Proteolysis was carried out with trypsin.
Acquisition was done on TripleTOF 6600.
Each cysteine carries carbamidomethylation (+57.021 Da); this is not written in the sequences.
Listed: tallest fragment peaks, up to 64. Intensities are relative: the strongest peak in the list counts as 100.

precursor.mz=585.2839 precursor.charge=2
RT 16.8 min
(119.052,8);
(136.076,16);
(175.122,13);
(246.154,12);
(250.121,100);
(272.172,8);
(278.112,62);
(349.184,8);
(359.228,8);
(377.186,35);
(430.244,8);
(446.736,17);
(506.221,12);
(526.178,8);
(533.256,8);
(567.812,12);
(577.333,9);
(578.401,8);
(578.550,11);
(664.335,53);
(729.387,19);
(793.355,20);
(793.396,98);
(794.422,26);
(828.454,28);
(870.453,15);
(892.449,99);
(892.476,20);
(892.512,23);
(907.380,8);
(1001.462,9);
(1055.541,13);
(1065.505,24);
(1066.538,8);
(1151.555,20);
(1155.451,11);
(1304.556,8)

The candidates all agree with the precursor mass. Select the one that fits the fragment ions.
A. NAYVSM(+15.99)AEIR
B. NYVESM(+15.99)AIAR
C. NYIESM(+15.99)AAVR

Answer: B

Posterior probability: 99%
Fragment assignments:
175.12 y1+
246.15 y2+
359.23 y3+
577.33 y5+
664.34 y6+
793.40 y7+
892.45 y8+
446.74 y8++
1055.54 y9+
278.11 b2+
377.19 b3+
506.22 b4+
729.39 y7-CH4SO+
828.45 y8-CH4SO+
907.38 b8-NH3+
250.12 a2+
349.18 a3+
136.08 imm. Y